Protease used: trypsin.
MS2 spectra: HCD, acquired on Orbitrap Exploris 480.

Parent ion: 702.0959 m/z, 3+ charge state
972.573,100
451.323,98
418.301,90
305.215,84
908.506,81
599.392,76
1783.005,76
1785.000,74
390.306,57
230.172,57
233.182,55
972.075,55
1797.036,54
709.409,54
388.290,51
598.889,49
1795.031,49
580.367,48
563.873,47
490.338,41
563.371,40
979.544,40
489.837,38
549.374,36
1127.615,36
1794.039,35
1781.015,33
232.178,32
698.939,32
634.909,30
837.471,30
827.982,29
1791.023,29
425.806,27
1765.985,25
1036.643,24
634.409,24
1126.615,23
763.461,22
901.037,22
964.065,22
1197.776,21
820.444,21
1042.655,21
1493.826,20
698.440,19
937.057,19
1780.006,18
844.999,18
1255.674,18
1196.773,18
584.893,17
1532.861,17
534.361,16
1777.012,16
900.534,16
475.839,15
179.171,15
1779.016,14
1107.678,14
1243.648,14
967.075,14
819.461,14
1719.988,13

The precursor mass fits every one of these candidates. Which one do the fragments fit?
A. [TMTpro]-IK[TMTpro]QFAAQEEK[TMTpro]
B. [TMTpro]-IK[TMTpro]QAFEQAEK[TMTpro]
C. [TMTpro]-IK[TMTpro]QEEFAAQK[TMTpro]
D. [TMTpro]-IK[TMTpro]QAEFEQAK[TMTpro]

Answer: A
Match counts for b and y ions: 15 for A, 9 for B, 6 for C and 5 for D.

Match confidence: high
Interpreted peaks:
305.215: cleaved tag
390.306: a1
418.301: b1
425.806: b2(2+)
451.323: y1
489.837: b3(2+)
490.338: b3(2+)+i
563.371: b4(2+)
563.873: b4(2+)+i
580.367: y2
598.889: b5(2+)
634.409: b6(2+)
634.909: b6(2+)+i
698.440: b7(2+)
698.939: b7(2+)+i
709.409: y3
819.461: y4-H2O
820.444: y4-NH3
837.471: y4
908.506: y5
979.544: y6
1126.615: y7
1196.773: b5
1197.776: b5+i